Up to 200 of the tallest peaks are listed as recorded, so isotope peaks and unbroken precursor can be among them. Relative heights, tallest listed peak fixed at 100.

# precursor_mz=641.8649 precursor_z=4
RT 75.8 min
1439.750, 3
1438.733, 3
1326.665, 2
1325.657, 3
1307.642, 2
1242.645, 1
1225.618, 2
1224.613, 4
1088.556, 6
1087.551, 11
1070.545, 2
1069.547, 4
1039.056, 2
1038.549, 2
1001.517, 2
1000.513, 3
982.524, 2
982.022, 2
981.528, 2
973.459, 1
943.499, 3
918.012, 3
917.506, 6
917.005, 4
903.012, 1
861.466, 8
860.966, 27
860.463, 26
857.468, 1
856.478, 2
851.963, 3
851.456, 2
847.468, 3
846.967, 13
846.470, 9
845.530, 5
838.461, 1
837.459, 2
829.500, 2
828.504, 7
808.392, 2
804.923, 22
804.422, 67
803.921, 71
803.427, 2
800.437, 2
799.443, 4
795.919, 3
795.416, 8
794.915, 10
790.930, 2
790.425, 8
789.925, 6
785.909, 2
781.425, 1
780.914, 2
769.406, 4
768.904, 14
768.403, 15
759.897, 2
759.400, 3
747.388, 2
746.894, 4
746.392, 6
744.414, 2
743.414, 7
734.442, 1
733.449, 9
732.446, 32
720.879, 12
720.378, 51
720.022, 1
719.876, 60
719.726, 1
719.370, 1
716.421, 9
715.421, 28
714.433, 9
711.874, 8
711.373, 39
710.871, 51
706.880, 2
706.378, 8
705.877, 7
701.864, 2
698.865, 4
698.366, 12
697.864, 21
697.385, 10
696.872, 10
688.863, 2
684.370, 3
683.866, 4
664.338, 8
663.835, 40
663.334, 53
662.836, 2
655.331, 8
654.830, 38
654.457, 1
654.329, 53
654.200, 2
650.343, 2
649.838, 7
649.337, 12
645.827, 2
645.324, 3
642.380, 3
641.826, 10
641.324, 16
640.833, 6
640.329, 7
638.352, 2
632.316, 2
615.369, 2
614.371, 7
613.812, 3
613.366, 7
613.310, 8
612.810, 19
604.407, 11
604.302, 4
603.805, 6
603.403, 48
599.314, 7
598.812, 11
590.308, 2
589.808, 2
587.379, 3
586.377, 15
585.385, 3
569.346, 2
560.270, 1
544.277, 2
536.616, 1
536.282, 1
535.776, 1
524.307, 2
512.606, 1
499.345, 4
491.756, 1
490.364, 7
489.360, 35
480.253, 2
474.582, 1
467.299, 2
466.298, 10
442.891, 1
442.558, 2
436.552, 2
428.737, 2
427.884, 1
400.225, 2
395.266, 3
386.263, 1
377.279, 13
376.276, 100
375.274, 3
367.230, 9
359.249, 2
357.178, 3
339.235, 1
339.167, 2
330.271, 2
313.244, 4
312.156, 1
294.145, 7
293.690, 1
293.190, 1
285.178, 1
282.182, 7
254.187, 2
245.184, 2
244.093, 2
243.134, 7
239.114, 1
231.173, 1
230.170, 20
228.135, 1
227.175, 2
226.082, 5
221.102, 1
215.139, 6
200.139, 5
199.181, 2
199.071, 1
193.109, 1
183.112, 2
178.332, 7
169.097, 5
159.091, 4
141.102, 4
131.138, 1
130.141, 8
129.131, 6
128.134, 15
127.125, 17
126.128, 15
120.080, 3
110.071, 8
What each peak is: 376.276: y1, 489.360: y2, 245.184: y2^2, 603.403: y3, 732.446: y4, 845.530: y5, 367.230: b1, 466.298: b2, 613.366: b3, 799.443: b4, 400.225: b4^2, 428.737: b5^2, 943.499: b6, 1000.513: b7, 1087.551: b8, 544.277: b8^2, 1224.613: b9, 612.810: b9^2, 1325.657: b10, 663.334: b10^2, 442.558: b10^3, 1438.733: b11, 719.876: b11^2, 480.253: b11^3, 768.403: b12^2, 512.606: b12^3, 803.921: b13^2, 860.463: b14^2, 917.005: b15^2, 981.528: b16^2, 1038.549: b17^2, 359.249: y1-17, 586.377: y3-17, 293.690: y3-17^2, 714.433: y4-18, 715.421: y4-17, 828.504: y5-17, 491.756: b7-18^2, 1069.547: b8-18, 603.805: b9-18^2, 1307.642: b10-18, 654.329: b10-18^2, 710.871: b11-18^2, 759.400: b12-18^2, 794.915: b13-18^2, 851.456: b14-18^2, 339.235: a1, 141.102: internal PA-28, 169.097: internal PA, 199.181: internal LL-28, 200.139: internal NL-28, 215.139: internal TL, 221.102: internal HT-18, 226.082: internal EN-18, 227.175: internal LL, 228.135: internal NL, 239.114: internal HT, 243.134: internal LE, 244.093: internal EN, 282.182: internal LPA, 339.167: internal LEN-18, 357.178: internal LEN, 395.266: internal LPAL, 524.307: internal PALLE, 638.352: internal PALLEN, 110.071: imm H, 120.080: imm F, 159.091: imm W, 230.170: intact tag, 126.128: reporter, 127.125: reporter, 128.134: reporter, 129.131: reporter, 130.141: reporter, 131.138: reporter, 231.173: intact tag+i, 377.279: y1+i, 442.891: b10^3+i, 467.299: b2+i, 490.364: y2+i, 587.379: y3-17+i, 604.302: b9-18^2+i, 604.407: y3+i, 613.310: b9^2+i, 613.812: b9^2+2i, 654.830: b10-18^2+i, 655.331: b10-18^2+2i, 663.835: b10^2+i, 664.338: b10^2+2i, 711.373: b11-18^2+i, 711.874: b11-18^2+2i, 716.421: y4-17+i, 720.378: b11^2+i, 720.879: b11^2+2i, 733.449: y4+i, 759.897: b12-18^2+i, 768.904: b12^2+i, 769.406: b12^2+2i, 795.416: b13-18^2+i, 795.919: b13-18^2+2i, 804.422: b13^2+i, 804.923: b13^2+2i, 829.500: y5-17+i, 851.963: b14-18^2+i, 860.966: b14^2+i, 861.466: b14^2+2i, 917.506: b15^2+i, 918.012: b15^2+2i, 982.022: b16^2+i, 982.524: b16^2+2i, 1001.517: b7+i, 1039.056: b17^2+i, 1070.545: b8-18+i, 1088.556: b8+i, 1225.618: b9+i, 1326.665: b10+i
Possible peptides:
1) [+229.1629]-HVFWGSGSHTLPALLENLK[+229.1629]	secure
Modified residues: a TMT 6/10/11-plex tag on the N-terminus and a TMT 6/10/11-plex tag on K19; Elemental formula: C114[13C]8H188N28[15N]2O30; Monoisotopic mass: 2563.4317 Da; Bond coverage: 18 of 18; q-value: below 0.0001; Species: Homo sapiens; Residues the ladder does not order: none

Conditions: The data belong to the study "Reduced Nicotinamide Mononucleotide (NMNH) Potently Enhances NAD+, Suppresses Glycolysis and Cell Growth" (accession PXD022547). The sample derives from Homo sapiens. Digestion protease: trypsin. Instrument = Orbitrap Fusion Lumos; fragmentation = HCD.